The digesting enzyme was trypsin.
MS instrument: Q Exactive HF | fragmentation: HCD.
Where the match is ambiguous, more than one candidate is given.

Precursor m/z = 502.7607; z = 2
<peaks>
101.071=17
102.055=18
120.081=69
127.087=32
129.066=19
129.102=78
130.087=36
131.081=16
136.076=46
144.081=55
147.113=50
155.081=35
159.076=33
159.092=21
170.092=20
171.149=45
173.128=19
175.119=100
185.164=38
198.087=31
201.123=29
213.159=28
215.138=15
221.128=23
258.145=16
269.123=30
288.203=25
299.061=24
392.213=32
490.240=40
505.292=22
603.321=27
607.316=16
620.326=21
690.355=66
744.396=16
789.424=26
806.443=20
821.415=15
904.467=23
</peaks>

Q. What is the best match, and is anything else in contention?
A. QSVSLWER
Confidence: 99%

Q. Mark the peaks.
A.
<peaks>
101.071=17 a1
102.055=18 E immonium
120.081=69 unknown
127.087=32 unknown
129.066=19 unknown
129.102=78 unknown
130.087=36 unknown
131.081=16 unknown
136.076=46 unknown
144.081=55 unknown
147.113=50 unknown
155.081=35 unknown
159.076=33 unknown
159.092=21 W immonium
170.092=20 unknown
171.149=45 unknown
173.128=19 unknown
175.119=100 y1
185.164=38 unknown
198.087=31 b2-H2O
201.123=29 unknown
213.159=28 unknown
215.138=15 unknown
221.128=23 unknown
258.145=16 unknown
269.123=30 unknown
288.203=25 unknown
299.061=24 unknown
392.213=32 unknown
490.240=40 y3
505.292=22 unknown
603.321=27 y4
607.316=16 unknown
620.326=21 unknown
690.355=66 y5
744.396=16 unknown
789.424=26 y6
806.443=20 unknown
821.415=15 unknown
904.467=23 unknown
</peaks>

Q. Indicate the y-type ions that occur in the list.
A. y1, y3, y4, y5 and y6.

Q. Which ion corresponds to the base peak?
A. You are looking at y1 at m/z 175.119, which corresponds to the last residue (R), charge 1+.

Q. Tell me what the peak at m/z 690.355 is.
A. Identity of m/z 690.355: y5 - the last 5 residues (SLWER), charge 1+.